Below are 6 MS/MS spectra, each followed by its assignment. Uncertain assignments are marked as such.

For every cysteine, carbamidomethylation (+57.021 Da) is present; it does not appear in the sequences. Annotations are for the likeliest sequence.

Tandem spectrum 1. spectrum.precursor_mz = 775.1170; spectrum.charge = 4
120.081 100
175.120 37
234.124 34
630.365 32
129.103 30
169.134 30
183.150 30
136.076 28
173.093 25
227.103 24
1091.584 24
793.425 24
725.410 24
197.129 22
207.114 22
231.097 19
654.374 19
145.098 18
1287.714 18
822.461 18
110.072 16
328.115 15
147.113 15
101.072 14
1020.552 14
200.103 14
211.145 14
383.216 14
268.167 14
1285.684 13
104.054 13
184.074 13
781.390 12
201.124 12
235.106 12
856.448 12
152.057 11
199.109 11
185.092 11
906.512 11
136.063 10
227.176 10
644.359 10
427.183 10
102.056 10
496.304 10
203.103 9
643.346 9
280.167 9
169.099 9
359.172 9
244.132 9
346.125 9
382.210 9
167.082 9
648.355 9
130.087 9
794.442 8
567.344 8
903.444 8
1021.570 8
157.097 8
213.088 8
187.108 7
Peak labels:
| m/z | ion |
|---|---|
| 175.120 | y1 |
| 383.216 | y3 |
| 496.304 | y4 |
| 567.344 | y5 |
| 654.374 | y6 |
| 725.410 | y7 |
| 173.093 | b2 |
| 244.132 | b3 |
| 145.098 | a2 |
| 101.072 | imm. Q |
| 104.054 | imm. M |
| 110.072 | imm. H |
| 120.081 | imm. F |
Possible peptides:
1) TAAQFSVS[Phospho]PSTFQSPISSSSFM[Oxidation]ASALAHR at M+1 (very low)
2) TAAQFSVSPSTFQS[Phospho]PISSSSFM[Oxidation]ASALAHR at M+1 (very low)
3) TAAQFS[Phospho]VSPSTFQSPISSSSFM[Oxidation]ASALAHR at M+1 (very low)
4) TAAQFSVSPSTFQSPIS[Phospho]SSSFM[Oxidation]ASALAHR at M+1 (very low)
The peaks do not settle the modification site.
Precursor neutral mass: 3096.439 Da (M+1 peak)

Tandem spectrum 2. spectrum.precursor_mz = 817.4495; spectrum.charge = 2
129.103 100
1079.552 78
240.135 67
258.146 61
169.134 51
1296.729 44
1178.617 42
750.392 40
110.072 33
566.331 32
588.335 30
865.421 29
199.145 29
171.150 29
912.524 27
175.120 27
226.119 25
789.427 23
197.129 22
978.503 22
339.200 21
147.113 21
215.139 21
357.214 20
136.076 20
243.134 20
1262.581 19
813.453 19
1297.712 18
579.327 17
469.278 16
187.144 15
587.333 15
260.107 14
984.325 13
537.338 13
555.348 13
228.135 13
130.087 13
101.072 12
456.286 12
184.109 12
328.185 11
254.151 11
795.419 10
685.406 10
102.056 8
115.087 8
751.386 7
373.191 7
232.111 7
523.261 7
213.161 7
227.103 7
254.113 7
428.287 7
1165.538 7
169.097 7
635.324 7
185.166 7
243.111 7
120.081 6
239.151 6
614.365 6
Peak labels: no assignments
Possible peptides: unknown
Precursor neutral mass: 1632.884 Da

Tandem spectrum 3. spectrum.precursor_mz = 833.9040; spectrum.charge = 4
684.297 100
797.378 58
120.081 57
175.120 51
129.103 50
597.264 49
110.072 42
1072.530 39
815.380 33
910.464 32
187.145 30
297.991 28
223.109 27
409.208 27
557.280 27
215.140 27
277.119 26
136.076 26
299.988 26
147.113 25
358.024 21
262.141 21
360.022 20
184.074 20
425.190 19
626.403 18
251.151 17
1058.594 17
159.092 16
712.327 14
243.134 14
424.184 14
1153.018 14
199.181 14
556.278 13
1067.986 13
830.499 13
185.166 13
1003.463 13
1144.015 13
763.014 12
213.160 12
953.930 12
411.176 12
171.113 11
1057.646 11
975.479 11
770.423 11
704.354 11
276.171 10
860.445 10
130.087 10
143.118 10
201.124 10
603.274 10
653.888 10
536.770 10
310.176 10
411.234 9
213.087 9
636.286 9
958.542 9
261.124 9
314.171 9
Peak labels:
| m/z | ion |
|---|---|
| 175.120 | y1 |
| 597.264 | y5 |
| 684.297 | y6 |
| 797.378 | y7 |
| 910.464 | y8 |
| 953.930 | b16(2+) |
| 636.286 | b16(3+) |
| 1003.463 | b17(2+) |
| 1067.986 | b18(2+) |
| 712.327 | b18(3+) |
| 704.354 | y13-18(2+) |
| 1153.018 | b20-18(2+) |
| 223.109 | a2 |
| 110.072 | imm. H |
| 136.076 | imm. Y |
| 159.092 | imm. W |
Possible peptides:
1) SYSYHTDKVCSLAWHAVESTVLLSGSYDR at M+1 (fairly high)
Calculated mass: 3330.5615 Da
Bonds covered: 8 of 28
Protein: Transducin family protein (NCU02729, Q7SGC0)
Protein positions: 300-328
Precursor neutral mass: 3331.587 Da (M+1 peak)
Order taken from the database: S1-A16, S19-V21, G25-D28

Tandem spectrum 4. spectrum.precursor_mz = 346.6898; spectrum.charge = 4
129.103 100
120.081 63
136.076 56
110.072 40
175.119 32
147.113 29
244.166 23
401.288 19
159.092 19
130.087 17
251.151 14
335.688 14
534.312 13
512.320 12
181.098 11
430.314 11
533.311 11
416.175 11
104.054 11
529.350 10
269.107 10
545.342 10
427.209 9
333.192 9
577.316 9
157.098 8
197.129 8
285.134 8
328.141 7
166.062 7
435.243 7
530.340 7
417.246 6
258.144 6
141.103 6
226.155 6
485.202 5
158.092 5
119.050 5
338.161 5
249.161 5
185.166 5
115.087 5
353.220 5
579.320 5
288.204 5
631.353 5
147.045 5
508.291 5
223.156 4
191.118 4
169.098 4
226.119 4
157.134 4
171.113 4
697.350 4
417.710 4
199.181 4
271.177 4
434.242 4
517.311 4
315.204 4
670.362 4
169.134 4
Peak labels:
| m/z | ion |
|---|---|
| 147.113 | y1 |
| 244.166 | y2 |
| 315.204 | y3 |
| 533.311 | y5 |
| 670.362 | y6 |
| 335.688 | y6(2+) |
| 129.103 | y1-18 |
| 130.087 | y1-17 |
| 226.155 | y2-18 |
| 485.202 | b5-17 |
| 697.350 | b7-17 |
| 417.710 | b8-17(2+) |
| 427.209 | int(HFAA) |
| 110.072 | imm. H |
| 120.081 | imm. F |
Possible peptides:
1) KSDGNVIHFAAPK (medium)
Precursor neutral mass: 1382.730 Da

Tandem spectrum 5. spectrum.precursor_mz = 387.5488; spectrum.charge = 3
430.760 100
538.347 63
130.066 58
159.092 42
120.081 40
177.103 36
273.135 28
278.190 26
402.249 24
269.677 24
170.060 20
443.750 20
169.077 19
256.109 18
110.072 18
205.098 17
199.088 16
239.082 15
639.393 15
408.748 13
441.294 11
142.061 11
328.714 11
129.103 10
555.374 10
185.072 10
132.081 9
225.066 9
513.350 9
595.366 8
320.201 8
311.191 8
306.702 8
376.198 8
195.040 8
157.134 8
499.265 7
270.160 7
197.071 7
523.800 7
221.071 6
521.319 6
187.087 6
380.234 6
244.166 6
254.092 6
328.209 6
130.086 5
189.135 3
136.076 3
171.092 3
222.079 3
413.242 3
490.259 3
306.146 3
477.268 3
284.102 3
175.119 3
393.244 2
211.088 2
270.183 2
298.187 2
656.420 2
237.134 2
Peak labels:
| m/z | ion |
|---|---|
| 175.119 | y1 |
| 555.374 | y4 |
| 278.190 | y4(2+) |
| 656.420 | y5 |
| 328.714 | y5(2+) |
| 402.249 | y6(2+) |
| 430.760 | y7(2+) |
| 523.800 | y8(2+) |
| 328.209 | y2-17 |
| 441.294 | y3-17 |
| 538.347 | y4-17 |
| 269.677 | y4-17(2+) |
| 639.393 | y5-17 |
| 320.201 | y5-17(2+) |
| 393.244 | y6-18(2+) |
| 284.102 | b2-17 |
| 273.135 | a2 |
| 177.103 | int(GF-28) |
| 205.098 | int(GF) |
| 306.146 | int(GFT) |
| 120.081 | imm. F |
| 159.092 | imm. W |
Possible peptides:
1) NWGFTPLR[Methyl]R (medium)
2) NWGFTPLRR[Methyl] (very low)
The peaks do not settle the modification site.
Protein: 60S ribosomal protein L10 (NCU08964, Q7S7F0)
Protein positions: 170-178
Precursor neutral mass: 1159.625 Da

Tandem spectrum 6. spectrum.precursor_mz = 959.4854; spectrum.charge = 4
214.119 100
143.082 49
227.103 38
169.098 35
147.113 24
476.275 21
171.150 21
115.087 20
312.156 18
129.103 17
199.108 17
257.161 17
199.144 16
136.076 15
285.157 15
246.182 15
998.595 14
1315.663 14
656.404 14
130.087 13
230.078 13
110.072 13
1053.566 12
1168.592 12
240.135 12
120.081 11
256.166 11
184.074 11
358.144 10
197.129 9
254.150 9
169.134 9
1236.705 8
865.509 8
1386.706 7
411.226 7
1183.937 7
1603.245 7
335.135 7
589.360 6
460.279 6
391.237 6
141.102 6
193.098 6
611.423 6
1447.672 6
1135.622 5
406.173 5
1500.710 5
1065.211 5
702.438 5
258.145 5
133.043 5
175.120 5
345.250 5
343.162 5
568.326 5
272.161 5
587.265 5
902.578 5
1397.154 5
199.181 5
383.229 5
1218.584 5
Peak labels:
| m/z | ion |
|---|---|
| 147.113 | y1 |
| 246.182 | y2 |
| 345.250 | y3 |
| 460.279 | y4 |
| 656.404 | y6 |
| 998.595 | y10 |
| 568.326 | y11(2+) |
| 1236.705 | y12 |
| 143.082 | b2 |
| 214.119 | b3 |
| 285.157 | b4 |
| 129.103 | y1-18 |
| 130.087 | y1-17 |
| 115.087 | a2 |
| 257.161 | a4 |
| 141.102 | int(AP-28) |
| 169.098 | int(AP) |
| 169.134 | int(PV-28) |
| 171.150 | int(VV-28) |
| 197.129 | int(PV) |
| 199.108 | int(TP) |
| 199.144 | int(VV) |
| 227.103 | int(PE) |
| 240.135 | int(AAP) |
| 254.150 | int(ASL-18) |
| 256.166 | int(ALA) |
| 272.161 | int(ASL) |
| 312.156 | int(PVD) |
| 358.144 | int(PEM) |
| 383.229 | int(ALTP) |
| 411.226 | int(PVDV) |
| 110.072 | imm. H |
| 120.081 | imm. F |
| 133.043 | imm. C(cam) |
| 136.076 | imm. Y |
Possible peptides:
1) AAAAPEMSAASLYGRFALAGAICCSVTHGALTPVDVVK at M+2 (fairly high)
Calculated mass: 3831.9110 Da
Bonds covered: 11 of 37
Protein: Mitochondrial phosphate carrier protein (NCU05390, Q1K8S4)
Protein positions: 17-54
Precursor neutral mass: 3833.912 Da (M+2 peak)
Order taken from the database: P5-V26, G29-T32, P33-V34

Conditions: This sample is of Neurospora crassa origin. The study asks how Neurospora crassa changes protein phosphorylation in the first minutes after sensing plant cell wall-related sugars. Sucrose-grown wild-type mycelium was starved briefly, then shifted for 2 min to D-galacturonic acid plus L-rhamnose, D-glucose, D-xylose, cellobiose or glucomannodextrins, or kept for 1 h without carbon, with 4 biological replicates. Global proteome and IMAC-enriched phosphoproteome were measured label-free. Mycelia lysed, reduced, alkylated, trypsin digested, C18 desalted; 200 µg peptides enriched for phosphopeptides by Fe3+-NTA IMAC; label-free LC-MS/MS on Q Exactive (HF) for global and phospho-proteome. Proteins were digested with trypsin.